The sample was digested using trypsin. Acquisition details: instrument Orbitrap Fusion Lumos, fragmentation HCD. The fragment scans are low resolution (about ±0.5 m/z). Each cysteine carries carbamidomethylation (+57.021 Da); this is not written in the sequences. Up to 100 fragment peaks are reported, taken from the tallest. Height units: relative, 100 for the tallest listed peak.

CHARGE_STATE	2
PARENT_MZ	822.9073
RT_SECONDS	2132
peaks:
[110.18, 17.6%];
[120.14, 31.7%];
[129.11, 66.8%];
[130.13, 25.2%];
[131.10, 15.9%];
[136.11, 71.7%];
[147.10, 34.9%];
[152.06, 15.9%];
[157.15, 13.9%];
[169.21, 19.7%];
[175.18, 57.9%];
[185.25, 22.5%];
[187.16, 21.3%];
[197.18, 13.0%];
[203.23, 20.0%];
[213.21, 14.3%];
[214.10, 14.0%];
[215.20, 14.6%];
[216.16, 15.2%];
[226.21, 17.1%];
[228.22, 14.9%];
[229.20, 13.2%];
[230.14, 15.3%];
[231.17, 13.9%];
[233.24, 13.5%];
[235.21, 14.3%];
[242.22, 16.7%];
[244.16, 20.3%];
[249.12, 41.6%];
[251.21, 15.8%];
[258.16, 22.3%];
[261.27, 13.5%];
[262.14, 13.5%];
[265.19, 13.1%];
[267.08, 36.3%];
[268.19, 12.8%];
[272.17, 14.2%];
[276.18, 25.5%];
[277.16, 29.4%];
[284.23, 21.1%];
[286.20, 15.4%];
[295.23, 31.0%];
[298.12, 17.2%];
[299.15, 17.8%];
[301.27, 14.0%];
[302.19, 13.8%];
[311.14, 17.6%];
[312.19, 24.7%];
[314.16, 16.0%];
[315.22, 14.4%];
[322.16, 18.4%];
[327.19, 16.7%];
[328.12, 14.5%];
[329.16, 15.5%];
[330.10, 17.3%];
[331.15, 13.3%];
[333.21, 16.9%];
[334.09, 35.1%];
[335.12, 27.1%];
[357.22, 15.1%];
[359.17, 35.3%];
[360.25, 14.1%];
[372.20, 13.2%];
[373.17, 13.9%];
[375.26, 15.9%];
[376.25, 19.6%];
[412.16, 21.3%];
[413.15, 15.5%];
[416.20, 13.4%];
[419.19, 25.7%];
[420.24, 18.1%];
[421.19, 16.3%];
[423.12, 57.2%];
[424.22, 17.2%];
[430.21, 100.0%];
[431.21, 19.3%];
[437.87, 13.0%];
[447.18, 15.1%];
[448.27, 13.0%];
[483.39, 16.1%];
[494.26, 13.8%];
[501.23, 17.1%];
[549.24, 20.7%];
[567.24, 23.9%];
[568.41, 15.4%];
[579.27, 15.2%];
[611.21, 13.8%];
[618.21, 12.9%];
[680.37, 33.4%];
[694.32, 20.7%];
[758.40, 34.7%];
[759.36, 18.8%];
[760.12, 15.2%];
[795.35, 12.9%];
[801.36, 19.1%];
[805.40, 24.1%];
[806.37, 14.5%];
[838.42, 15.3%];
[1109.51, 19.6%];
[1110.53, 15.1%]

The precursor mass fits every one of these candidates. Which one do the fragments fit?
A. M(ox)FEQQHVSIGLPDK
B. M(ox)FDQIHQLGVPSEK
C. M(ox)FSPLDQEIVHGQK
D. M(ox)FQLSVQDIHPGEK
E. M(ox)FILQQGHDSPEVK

The answer is M(ox)FQLSVQDIHPGEK, option D. Number of matched b and y ions: 8 for A, 4 for B, 3 for C, 10 for D and 3 for E.

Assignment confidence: 99%
Fragment assignments: {"147.10": "y1", "276.18": "y2", "333.21": "y3", "430.21": "y4", "567.24": "y5", "680.37": "y6", "795.35": "y7", "1109.51": "y10", "295.23": "b2", "423.12": "b3", "129.11": "y1-H2O", "258.16": "y2-H2O", "549.24": "y5-H2O", "277.16": "b2-H2O", "267.08": "a2", "694.32": "a6", "110.18": "imm H", "120.14": "imm F", "424.22": "b3 isotope", "431.21": "y4 isotope", "1110.53": "y10 isotope"}